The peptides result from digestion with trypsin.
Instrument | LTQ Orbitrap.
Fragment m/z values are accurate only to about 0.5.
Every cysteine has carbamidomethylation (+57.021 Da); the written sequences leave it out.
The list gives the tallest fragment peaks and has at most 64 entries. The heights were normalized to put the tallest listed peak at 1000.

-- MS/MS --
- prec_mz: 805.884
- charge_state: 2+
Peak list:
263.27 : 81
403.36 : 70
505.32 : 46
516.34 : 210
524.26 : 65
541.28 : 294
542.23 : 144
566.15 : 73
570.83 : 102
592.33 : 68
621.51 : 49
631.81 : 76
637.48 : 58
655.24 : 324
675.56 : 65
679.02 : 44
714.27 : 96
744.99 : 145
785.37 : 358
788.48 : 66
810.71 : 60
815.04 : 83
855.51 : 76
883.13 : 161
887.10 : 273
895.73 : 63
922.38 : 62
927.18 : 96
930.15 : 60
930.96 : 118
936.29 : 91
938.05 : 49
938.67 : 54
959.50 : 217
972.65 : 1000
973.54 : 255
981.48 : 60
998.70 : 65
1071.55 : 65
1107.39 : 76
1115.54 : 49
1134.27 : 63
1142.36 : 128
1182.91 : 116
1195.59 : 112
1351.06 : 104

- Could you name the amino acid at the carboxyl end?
  Arginine, written R.

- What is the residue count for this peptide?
  14 residues.

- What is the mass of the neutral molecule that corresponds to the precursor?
  With 1.00728 as the proton mass, (m/z − 1.00728) × 2 = 1609.753 Da.

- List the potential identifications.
  #1 GFGS(+79.97)PIPFPDLLDR (confident)

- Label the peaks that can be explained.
  403.36	y_3
516.34	y_4
972.65	y_8
1182.91	y_10
675.56	y_11²⁺
655.24	y_12-H3PO4²⁺
541.28	b_6-H3PO4
621.51	b_6-H2O
785.37	b_8-H3PO4
855.51	a_8
973.54	y_8 isotope